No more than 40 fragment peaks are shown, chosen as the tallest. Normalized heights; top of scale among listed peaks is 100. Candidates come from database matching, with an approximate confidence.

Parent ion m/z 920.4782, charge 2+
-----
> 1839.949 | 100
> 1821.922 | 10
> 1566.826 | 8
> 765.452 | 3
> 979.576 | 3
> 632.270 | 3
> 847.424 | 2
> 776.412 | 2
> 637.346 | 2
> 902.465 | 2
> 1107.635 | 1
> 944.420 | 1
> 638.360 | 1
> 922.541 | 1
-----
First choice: C(+57.02)LQETTQTLKEFLTK
Certainty: confident, 99%
Next best: none close
Modifications: carbamidomethylation on C1
Elemental formula: C80H134N20O27S
Calculated monoisotopic mass: 1838.9448 Da
Mass error: -1.6 ppm
Explained intensity: 89%
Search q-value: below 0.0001
Measured neutral mass: 1838.942 Da
Residues the ladder does not order: C1-L2, Q3-T5, T8-L9, E11-T14
Fragment ions:
632.270 b5
637.346 y5
765.452 y6
847.424 b14^2
944.420 b8-H2O
979.576 y8
1107.635 y9
1566.826 y13
1839.949 parent

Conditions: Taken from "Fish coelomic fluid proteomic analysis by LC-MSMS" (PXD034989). The study characterises the proteome of rainbow trout coelomic fluid and looks for proteins that explain why salmonid eggs stay viable after ovulation. Coelomic fluid from three salmonid species was compared with ovarian fluid from non-salmonid fishes. Rainbow trout coelomic fluid was also fractionated by gel filtration and anion exchange, and the fractions that preserved egg viability were analysed. The digest was prepared with trypsin. Instrument for these spectra: timsTOF Pro.